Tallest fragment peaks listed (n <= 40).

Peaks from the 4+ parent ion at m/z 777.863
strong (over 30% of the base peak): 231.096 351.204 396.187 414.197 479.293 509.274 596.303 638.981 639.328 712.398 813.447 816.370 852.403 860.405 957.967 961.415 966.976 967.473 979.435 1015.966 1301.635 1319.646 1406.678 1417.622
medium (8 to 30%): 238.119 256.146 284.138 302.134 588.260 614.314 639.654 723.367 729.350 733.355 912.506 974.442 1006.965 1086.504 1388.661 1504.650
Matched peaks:
m/z 231.10: b2
m/z 302.13: b3
m/z 351.20: y3
m/z 414.20: internal QGLD
m/z 479.29: y4
m/z 588.26: b6
m/z 723.37: y6
m/z 816.37: b8
m/z 852.40: y7
m/z 961.42: b9-H2O
m/z 966.98: y19-H3PO4++
m/z 967.47: y19-H3PO4++ 13C
m/z 979.44: b9
m/z 1006.97: y19-H2O++
m/z 1015.97: y19++
m/z 1319.65: y12-H3PO4
m/z 1406.68: y13-H3PO4
m/z 1417.62: y12
m/z 1504.65: y13
Sequence: TEATQGLDYVPSAGTISPTSS(+79.97)LEEDKGFK
P(correct): 35%
Close rivals: TEATQGLDYVPSAGTISPTS(+79.97)SLEEDKGFK 35%; TEATQGLDYVPSAGTISPT(+79.97)SSLEEDKGFK 15%
Observed mass: 3107.423 Da

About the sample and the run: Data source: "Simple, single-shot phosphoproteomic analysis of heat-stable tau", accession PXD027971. Species listed for the study: Macaca mulatta and Rattus norvegicus. The sample: material: dorsolateral prefrontal cortex; time: 19.5 years of age; age group: aged, low tau phosphorylation; extract: heat-stable fraction, TiO2 phosphopeptide enrichment. The sample was digested using trypsin. Measurements were performed with Q Exactive as the instrument.